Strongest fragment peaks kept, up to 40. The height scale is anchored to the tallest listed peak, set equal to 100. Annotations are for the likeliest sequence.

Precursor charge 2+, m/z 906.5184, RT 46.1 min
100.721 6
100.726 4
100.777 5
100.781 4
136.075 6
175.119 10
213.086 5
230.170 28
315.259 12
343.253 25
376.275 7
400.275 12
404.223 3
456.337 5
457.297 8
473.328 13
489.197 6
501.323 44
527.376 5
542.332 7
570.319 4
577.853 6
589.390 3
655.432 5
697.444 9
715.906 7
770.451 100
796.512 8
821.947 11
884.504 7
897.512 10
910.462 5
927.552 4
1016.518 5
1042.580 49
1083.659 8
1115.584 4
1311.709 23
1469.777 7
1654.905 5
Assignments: y1+ 175.119 | int. DP 213.086 | intact tag 230.170 | a1+ 315.259 | b1+ 343.253 | b2+ 400.275 | y4+ 404.223 | a3+ 473.328 | b3+ 501.323 | b5+ 697.444 | y8+ 770.451 | b6+ 796.512 | precursor-H2O++ 897.512 | b7+ 927.552 | y10+ 1016.518 | b8+ 1042.580 | y11+ 1115.584 | y13+ 1311.709 | y15+ 1469.777
Peptide call: (tmt)-LGTPVVMDPVAVGATR (almost certain, 99%)
Monoisotopic mass: 1811.0178 Da
Error: +2.5 ppm
Bond coverage: 9 of 15
Protein's organism: Oceanidesulfovibrio marinus
Stretches of unproven order: P4-V5, P9-V12, G13-T15

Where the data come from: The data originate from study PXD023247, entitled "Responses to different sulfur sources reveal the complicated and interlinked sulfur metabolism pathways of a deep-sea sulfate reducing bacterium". Sample: Oceanidesulfovibrio marinus. The sample: run type: fraction series; strain: CS1; material: cells. Peptides were generated by digestion with trypsin. The instrument was Q Exactive Plus, and the fragmentation method was HCD.